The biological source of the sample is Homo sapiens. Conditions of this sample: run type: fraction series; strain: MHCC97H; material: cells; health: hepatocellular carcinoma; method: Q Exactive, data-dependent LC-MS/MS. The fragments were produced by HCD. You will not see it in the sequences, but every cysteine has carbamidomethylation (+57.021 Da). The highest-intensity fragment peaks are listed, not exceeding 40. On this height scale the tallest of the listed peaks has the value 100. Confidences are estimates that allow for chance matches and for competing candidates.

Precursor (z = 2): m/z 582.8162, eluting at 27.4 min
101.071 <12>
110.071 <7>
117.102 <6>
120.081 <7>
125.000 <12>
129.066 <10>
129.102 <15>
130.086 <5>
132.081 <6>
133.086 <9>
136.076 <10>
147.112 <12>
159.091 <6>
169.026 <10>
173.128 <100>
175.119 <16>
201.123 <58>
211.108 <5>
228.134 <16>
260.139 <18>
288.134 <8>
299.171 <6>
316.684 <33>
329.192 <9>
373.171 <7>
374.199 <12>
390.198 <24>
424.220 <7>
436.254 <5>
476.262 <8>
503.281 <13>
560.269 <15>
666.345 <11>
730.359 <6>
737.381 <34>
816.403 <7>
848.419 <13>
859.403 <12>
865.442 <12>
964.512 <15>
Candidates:
1. TVVQAYINEK [firm]
Modifications: none | Formula: C52H85N13O17 | Cleavages seen: 7 of 9 | Taxon: Homo sapiens | Order taken from the database: T1-V2, N8-E9
Matched peaks: 173.128 a2, 201.123 b2, 737.381 y6, 390.198 y3, 228.134 VQ internal, 129.102 y1-H2O, 964.512 y8, 848.419 y7-NH3, 503.281 y4, 147.112 y1, 101.071 imm Q, 865.442 y7, 666.345 y5, 136.076 imm Y, 424.220 y7-H2O²⁺, 373.171 y3-NH3, 299.171 VQA internal, 130.086 y1-NH3